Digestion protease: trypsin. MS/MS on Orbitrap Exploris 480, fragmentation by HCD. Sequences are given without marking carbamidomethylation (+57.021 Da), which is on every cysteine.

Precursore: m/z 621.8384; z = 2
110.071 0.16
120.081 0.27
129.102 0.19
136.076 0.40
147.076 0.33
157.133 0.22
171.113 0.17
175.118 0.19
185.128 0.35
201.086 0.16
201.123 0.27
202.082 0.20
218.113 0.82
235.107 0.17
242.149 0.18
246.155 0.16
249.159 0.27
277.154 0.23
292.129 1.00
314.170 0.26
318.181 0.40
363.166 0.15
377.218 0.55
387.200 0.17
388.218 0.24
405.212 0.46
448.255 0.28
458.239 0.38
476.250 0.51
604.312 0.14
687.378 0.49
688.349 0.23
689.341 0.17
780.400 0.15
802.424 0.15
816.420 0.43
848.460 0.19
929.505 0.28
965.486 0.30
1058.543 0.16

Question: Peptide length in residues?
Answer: A total of 12 residues.

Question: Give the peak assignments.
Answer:
* 175.118 = y1
* 246.155 = y2
* 687.378 = y7
* 816.420 = y8
* 929.505 = y9
* 1058.543 = y10
* 185.128 = b2
* 314.170 = b3
* 157.133 = a2

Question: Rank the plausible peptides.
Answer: LAELEGEAALAR
Confidence: secure, 99%

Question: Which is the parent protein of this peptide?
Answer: Chromosome partition protein Smc (smc, Q1MKC5, Rhizobium johnstonii), residues 638 to 649 (shared; other genes: 1).

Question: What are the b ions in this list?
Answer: b2 and b3.

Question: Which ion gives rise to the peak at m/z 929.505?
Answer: The ion at m/z 929.505 is y9, corresponding to the last 9 residues (LEGEAALAR), charge 1+.

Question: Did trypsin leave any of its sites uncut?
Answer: Zero.